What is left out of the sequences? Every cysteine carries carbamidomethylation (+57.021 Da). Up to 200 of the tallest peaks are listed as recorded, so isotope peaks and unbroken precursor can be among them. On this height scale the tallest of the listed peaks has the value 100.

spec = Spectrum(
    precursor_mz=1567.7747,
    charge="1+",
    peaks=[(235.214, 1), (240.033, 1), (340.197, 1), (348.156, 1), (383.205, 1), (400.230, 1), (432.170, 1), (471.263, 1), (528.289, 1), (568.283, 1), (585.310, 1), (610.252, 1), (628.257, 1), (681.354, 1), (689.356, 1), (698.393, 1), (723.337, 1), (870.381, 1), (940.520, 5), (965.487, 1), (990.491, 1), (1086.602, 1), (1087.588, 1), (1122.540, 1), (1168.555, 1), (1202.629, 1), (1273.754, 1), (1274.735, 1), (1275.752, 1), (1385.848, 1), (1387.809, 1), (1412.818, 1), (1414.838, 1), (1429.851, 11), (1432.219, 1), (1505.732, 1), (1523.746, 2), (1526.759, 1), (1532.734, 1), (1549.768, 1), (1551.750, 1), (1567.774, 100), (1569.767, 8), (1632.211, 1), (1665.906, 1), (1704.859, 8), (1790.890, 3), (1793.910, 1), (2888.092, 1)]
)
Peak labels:
* 400.230 = y4
* 471.263 = y5
* 528.289 = y6
* 568.283 = y7-NH3
* 585.310 = y7
* 628.257 = b5
* 698.393 = y8
* 870.381 = b7
* 940.520 = y10
* 1168.555 = b11
* 1549.768 = precursor-H2O
* 1567.774 = precursor
Proposed sequence: TTYFDIEIGGAPAGR 0.90
Elemental formula: C70H106N18O23
Precursor mass error: -0.3 ppm
Explained intensity: 74%
Cleavages seen: 6 of 14
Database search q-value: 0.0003
Neutral mass: 1566.767 Da
Order taken from the database: T1-D5, I6-E7, P12-R15

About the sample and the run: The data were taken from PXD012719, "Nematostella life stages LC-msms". The origin of the sample is Nematostella vectensis. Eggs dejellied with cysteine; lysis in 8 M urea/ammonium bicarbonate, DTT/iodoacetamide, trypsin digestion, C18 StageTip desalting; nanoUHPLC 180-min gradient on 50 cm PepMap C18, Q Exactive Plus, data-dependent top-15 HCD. Protease: trypsin. Fragment peaks have been charge-reduced to 1+ wherever their charge could be determined.